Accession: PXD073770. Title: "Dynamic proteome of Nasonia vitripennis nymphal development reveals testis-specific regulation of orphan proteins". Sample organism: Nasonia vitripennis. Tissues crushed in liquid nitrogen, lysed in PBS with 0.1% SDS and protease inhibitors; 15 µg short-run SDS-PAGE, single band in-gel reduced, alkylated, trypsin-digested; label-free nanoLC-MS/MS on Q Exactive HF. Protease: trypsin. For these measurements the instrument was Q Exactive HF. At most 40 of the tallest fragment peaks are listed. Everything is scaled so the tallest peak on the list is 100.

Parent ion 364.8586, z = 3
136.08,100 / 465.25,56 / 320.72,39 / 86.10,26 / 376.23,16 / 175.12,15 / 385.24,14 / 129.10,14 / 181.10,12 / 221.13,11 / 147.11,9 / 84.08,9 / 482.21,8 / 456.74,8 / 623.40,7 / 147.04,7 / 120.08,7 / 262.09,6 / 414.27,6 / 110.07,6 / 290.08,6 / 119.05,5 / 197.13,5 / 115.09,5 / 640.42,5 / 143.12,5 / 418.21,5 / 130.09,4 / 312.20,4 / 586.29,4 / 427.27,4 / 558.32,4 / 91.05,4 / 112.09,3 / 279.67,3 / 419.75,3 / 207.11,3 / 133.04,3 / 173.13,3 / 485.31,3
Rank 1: YC(cam)EPVIRR
Match confidence: 0.99
Could also be: n/a
Mods: carbamidomethylation on C2
Chemical formula: C47H77N15O13S
Calculated mass: 1091.5546 Da
Precursor mass error: -0.6 ppm
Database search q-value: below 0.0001
Protein match: 26S proteasome non-ATPase regulatory subunit 2 (100121377, A0A7M7GEY0)
Organism: Nasonia vitripennis
Marked peaks: 86.10 [immonium L/I], 112.09 [immonium R-NH3], 133.04 [immonium C(cam)], 136.08 [immonium Y], 175.12 [y1], 197.13 [int(PV)], 262.09 [int(C(cam)E-CO)], 290.08 [int(C(cam)E)], 312.20 [y5-NH3^2+], 320.72 [y5^2+], 376.23 [y6-H2O^2+], 385.24 [y6^2+], 427.27 [y3-NH3], 456.74 [y7-NH3^2+], 465.25 [y7^2+], 623.40 [y5-NH3], 640.42 [y5]